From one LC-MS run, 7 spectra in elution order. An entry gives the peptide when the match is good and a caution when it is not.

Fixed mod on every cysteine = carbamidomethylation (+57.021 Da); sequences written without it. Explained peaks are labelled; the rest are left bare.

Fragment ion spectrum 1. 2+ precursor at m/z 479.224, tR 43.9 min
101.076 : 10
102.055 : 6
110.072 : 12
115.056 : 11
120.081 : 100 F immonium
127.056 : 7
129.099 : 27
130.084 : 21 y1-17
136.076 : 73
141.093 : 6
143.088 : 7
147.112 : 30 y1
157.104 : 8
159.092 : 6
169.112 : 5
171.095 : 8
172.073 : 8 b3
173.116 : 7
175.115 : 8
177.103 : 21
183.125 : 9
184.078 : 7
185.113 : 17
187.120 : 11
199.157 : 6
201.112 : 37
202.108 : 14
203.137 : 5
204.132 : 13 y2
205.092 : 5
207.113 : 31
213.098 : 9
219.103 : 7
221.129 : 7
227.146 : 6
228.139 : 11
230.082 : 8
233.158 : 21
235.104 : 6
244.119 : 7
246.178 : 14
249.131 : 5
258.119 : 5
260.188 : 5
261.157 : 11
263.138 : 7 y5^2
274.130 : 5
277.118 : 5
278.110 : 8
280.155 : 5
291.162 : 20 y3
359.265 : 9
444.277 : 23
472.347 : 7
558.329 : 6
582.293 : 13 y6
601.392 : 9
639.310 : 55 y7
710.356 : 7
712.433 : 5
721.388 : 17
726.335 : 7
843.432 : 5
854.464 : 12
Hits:
#1 GGGFGGSFSGK, 0.99
Theoretical neutral mass: 956.4352 Da
Explained intensity: 30%
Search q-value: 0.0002

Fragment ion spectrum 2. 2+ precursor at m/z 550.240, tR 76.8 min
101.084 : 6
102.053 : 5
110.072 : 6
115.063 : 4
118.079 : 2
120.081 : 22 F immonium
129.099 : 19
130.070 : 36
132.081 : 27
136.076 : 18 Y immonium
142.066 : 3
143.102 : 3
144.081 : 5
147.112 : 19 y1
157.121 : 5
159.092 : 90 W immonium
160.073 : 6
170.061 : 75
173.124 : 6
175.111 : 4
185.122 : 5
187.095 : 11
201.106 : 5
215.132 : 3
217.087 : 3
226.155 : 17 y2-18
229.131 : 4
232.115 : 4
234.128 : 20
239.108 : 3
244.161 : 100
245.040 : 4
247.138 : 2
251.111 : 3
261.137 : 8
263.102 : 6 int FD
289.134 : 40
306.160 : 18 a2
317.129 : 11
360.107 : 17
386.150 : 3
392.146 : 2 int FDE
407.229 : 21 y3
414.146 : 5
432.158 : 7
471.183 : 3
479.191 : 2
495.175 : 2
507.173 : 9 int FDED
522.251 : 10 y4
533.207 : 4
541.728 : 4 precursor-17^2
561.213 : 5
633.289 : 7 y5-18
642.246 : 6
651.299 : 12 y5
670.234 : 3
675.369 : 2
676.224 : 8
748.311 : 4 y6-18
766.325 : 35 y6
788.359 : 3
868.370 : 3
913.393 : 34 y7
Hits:
#1 WFDEDYPK, 0.99
Theoretical neutral mass: 1098.4658 Da
Explained intensity: 39%
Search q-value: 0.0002

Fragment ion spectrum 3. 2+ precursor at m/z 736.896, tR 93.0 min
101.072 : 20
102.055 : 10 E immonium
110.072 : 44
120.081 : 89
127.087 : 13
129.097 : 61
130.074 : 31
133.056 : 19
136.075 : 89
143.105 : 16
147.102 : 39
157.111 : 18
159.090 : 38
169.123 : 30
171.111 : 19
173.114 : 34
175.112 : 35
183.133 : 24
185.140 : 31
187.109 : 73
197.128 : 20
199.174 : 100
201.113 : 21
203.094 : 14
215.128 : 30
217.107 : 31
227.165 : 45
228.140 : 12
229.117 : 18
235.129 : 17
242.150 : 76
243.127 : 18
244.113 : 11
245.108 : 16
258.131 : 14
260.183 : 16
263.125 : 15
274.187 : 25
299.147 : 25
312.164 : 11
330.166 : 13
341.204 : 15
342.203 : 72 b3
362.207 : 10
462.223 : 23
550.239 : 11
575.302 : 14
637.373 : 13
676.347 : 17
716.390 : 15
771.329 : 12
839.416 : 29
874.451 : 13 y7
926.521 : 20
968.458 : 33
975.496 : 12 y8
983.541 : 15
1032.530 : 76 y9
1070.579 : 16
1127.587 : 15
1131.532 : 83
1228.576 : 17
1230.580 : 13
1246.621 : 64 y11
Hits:
#1 ILDVGTENEELLK, 0.80
#2 other, 0.20

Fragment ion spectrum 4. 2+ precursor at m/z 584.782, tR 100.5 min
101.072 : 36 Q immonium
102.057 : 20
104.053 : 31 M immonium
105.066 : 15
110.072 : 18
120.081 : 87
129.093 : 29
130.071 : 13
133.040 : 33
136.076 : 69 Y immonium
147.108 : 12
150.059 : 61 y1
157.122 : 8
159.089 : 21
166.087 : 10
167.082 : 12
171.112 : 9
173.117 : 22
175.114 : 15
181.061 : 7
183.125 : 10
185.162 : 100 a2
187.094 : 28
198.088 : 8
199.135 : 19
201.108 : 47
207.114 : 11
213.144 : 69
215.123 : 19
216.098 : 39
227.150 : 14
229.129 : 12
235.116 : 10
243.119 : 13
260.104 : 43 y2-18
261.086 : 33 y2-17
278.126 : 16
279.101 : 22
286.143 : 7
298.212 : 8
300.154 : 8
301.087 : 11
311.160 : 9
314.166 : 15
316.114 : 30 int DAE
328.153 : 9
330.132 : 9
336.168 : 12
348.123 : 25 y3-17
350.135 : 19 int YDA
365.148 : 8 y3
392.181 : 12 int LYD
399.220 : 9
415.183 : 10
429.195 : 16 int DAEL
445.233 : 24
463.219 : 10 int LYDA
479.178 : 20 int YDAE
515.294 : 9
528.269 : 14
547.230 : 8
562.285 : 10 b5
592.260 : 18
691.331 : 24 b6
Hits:
#1 VLYDAELSQM, 0.65
#2 other, 0.35

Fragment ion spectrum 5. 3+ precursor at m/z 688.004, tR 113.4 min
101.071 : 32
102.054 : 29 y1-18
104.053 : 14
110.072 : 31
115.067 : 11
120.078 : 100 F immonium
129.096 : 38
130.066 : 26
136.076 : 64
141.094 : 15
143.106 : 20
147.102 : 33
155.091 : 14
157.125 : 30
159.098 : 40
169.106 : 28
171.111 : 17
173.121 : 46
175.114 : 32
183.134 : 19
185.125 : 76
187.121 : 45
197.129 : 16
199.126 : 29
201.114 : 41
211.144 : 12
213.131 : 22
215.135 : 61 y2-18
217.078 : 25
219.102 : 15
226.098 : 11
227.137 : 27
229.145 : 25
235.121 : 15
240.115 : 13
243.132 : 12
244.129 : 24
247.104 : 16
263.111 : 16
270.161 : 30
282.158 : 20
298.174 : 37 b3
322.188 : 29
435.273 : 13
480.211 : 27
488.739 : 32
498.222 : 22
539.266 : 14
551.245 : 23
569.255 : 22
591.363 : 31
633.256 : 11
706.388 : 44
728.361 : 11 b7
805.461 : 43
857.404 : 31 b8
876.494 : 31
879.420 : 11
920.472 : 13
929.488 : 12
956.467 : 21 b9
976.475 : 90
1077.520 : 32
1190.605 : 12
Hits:
#1 SPIFGPEEVNSVEGNSVSIT, 0.60
#2 other, 0.40

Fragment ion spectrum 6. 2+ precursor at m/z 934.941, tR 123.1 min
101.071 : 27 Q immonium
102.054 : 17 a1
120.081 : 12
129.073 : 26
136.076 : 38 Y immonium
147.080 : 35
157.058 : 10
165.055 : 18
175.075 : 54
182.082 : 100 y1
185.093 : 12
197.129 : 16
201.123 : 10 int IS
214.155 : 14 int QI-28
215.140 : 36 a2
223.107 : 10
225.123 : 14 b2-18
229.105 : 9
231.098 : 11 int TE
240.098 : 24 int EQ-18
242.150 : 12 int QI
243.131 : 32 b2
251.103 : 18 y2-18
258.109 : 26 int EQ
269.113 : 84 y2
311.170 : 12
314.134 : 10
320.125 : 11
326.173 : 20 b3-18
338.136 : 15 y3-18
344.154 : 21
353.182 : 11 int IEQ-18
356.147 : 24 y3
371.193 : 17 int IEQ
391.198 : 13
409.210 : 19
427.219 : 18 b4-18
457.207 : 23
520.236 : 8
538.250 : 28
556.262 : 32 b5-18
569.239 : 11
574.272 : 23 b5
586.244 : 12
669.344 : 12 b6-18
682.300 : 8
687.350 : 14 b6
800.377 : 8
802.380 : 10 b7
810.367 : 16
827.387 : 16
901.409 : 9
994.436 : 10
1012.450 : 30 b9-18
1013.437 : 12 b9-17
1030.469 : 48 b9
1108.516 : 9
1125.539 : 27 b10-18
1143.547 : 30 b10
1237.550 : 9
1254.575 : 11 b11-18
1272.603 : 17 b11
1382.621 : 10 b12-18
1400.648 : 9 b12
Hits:
#1 ELTTEIDNNIEQISSY, 0.99
Theoretical neutral mass: 1867.8687 Da
Explained intensity: 65%
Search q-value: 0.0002

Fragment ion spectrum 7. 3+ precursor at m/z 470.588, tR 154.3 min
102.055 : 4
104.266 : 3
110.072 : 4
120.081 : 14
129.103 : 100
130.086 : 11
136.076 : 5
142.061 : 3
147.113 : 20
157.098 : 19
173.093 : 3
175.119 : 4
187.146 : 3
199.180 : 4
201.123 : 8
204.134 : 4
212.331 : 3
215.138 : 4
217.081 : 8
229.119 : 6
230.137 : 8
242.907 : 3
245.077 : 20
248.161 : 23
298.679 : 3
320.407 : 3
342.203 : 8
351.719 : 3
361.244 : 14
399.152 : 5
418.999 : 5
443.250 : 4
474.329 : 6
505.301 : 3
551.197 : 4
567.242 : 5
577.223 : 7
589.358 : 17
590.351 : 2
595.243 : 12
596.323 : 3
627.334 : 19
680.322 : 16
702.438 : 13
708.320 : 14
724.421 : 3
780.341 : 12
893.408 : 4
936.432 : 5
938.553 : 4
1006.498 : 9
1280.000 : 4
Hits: unknown

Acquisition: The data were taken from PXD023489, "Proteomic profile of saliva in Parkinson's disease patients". Sample organism: Homo sapiens. Protein cleavage by trypsin. Instrument = Q Exactive.